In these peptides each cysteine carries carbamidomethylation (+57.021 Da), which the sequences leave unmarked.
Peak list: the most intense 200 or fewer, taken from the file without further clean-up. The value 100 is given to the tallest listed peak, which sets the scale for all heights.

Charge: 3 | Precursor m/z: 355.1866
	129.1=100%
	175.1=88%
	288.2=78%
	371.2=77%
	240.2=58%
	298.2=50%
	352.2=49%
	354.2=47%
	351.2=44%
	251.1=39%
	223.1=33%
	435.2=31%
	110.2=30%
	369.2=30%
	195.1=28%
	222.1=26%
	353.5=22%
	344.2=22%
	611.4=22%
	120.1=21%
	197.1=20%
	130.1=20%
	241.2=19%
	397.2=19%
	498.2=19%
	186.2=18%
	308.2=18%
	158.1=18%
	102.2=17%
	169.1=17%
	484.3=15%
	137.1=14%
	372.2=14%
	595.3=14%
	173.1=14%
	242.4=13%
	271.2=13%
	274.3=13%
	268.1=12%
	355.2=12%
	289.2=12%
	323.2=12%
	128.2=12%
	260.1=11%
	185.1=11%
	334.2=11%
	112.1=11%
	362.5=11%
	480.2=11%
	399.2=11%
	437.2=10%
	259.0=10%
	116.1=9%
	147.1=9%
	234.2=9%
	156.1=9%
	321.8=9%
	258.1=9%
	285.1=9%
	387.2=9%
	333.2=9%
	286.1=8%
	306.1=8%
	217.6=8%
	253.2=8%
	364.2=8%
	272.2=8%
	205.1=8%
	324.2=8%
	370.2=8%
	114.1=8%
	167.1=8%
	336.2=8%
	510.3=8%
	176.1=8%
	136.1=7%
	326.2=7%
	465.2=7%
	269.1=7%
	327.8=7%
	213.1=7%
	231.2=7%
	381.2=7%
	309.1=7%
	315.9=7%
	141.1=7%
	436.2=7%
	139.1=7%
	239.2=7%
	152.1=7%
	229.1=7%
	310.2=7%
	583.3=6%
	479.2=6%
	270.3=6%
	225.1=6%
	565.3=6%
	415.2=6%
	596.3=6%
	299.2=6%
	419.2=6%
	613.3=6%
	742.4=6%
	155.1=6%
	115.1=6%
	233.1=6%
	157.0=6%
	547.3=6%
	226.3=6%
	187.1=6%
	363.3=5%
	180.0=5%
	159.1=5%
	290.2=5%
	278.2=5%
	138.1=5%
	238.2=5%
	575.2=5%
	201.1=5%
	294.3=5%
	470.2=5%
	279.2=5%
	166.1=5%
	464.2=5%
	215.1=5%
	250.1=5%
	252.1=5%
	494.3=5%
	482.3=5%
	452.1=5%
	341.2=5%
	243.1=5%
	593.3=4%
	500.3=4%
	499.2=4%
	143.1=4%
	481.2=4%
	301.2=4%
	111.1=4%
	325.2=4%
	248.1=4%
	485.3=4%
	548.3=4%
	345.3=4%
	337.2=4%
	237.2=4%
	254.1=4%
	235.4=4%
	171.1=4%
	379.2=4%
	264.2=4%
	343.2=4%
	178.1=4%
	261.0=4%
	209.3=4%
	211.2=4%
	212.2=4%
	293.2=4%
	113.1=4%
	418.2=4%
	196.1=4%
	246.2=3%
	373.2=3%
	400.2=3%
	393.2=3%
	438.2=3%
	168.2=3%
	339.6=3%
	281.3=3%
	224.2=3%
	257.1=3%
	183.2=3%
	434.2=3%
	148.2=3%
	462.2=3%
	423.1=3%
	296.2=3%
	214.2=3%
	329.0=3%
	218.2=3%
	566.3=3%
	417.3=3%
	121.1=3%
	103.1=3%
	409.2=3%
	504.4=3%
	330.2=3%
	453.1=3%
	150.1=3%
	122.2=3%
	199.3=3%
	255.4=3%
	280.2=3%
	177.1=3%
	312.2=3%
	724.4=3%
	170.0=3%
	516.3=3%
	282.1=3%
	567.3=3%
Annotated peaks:
175.1 → y1
288.2 → y2
435.2 → y3
258.1 → b2
387.2 → b3
240.2 → b2-18
369.2 → b3-18
370.2 → b3-18+i
436.2 → y3+i
Putative IDs:
1. EKEELM(ox)LR - 99%
Modifications: oxidation on M6; Calculated monoisotopic mass: 1062.5379 Da

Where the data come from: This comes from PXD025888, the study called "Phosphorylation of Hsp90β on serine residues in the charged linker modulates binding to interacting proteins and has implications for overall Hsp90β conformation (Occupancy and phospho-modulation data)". The analysed material came from Homo sapiens. The measurements were made on Orbitrap Fusion. Expect fragment mass errors of up to 0.5 m/z.